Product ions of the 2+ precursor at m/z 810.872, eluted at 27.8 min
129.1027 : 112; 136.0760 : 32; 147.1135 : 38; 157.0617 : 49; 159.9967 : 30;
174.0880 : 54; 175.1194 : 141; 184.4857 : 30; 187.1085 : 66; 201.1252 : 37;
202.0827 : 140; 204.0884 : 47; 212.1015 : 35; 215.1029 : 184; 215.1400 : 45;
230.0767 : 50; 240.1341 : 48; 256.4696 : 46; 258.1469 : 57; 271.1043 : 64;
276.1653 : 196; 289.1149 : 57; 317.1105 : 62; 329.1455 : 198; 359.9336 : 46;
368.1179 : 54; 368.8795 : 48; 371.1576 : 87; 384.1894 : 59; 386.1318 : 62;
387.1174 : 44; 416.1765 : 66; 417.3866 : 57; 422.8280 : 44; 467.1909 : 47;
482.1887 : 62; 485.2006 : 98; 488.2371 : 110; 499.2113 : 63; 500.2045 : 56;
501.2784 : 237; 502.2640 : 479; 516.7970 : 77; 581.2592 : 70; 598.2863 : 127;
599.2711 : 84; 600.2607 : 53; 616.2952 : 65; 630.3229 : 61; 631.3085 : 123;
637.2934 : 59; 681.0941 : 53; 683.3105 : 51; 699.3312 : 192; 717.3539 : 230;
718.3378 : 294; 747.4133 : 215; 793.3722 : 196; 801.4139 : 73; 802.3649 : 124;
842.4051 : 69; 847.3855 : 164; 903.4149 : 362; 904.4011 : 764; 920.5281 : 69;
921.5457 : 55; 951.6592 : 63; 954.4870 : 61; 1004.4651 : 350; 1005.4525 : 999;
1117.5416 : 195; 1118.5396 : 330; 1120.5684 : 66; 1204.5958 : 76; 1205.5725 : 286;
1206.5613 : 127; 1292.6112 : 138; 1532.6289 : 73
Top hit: VDNSSLTGESEPQ(deam)TR
Probability: 0.95
Runners-up: nothing close
Calculated mass: 1619.7275 Da
Matched intensity: 63%
Cleavages seen: 12 of 14
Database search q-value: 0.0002
Observed mass: 1619.729 Da
Residues whose order the peaks leave open: V1-D2, P12-Q13
Assigned peaks:
mz,ion
175.1194,y1
276.1653,y2
502.2640,y4
631.3085,y5
718.3378,y6
847.3855,y7
904.4011,y8
1005.4525,y9
1118.5396,y10
1205.5725,y11
1292.6112,y12
215.1029,b2
329.1455,b3
416.1765,b4
616.2952,b6
717.3539,b7
903.4149,b9
485.2006,b5-H2O
598.2863,b6-H2O
599.2711,b6-NH3
699.3312,b7-H2O
187.1085,a2
802.3649,parent-NH3^2+
174.0880,int NS-CO
201.1252,int SL
202.0827,int NS
215.1400,int LT
230.0767,int DN
271.1043,int NSS-H2O
289.1149,int NSS
317.1105,int DNS

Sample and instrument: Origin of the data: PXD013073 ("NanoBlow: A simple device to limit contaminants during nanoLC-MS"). The sample was sourced from Mus musculus. Sample conditions: material: brain tryptic digest; dose: 100 ng peptide injected. Digestion was done with trypsin. The instrument in this experiment was Q Exactive; ions were fragmented by HCD.